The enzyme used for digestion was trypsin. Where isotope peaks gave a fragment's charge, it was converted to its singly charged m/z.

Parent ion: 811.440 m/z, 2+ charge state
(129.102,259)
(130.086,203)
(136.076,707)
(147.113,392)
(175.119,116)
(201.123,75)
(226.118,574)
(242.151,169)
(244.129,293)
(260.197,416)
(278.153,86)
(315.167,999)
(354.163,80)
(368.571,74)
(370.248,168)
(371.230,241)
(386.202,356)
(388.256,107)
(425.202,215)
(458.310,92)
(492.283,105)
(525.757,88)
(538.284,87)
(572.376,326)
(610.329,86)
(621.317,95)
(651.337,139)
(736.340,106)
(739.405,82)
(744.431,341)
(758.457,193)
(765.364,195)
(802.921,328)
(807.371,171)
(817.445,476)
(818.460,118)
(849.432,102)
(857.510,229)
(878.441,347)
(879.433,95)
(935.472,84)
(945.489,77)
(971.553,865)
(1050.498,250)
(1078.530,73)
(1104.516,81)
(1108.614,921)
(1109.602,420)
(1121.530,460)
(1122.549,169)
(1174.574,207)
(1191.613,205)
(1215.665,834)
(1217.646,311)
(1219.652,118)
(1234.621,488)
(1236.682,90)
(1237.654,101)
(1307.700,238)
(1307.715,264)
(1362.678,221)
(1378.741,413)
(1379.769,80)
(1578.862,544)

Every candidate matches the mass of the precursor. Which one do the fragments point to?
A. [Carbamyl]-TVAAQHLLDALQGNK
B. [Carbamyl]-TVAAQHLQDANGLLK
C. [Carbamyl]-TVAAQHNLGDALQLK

C ([Carbamyl]-TVAAQHNLGDALQLK). b and y ions that find a matching peak: 10 for A, 13 for B and 23 for C.

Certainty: 85%
Annotation:
m/z 129.102: y(1)-H2O
m/z 130.086: y(1)-NH3
m/z 147.113: y(1)
m/z 226.118: b(2)-H2O
m/z 242.151: internal LQ
m/z 244.129: b(2)
m/z 260.197: y(2)
m/z 315.167: b(3)
m/z 370.248: y(3)-H2O
m/z 371.230: y(3)-NH3
m/z 386.202: b(4)
m/z 388.256: y(3)
m/z 525.757: b(10)(2+)
m/z 572.376: y(5)
m/z 610.329: y(11)-NH3(2+)
m/z 739.405: y(14)(2+)
m/z 744.431: y(7)
m/z 765.364: b(7)
m/z 802.921: precursor-NH3(2+)
m/z 857.510: y(8)
m/z 878.441: b(8)
m/z 935.472: b(9)
m/z 971.553: y(9)
m/z 1050.498: b(10)
m/z 1104.516: b(11)-NH3
m/z 1108.614: y(10)
m/z 1121.530: b(11)
m/z 1219.652: y(11)-NH3
m/z 1234.621: b(12)
m/z 1236.682: y(11)
m/z 1307.700: y(12)
m/z 1362.678: b(13)
m/z 1378.741: y(13)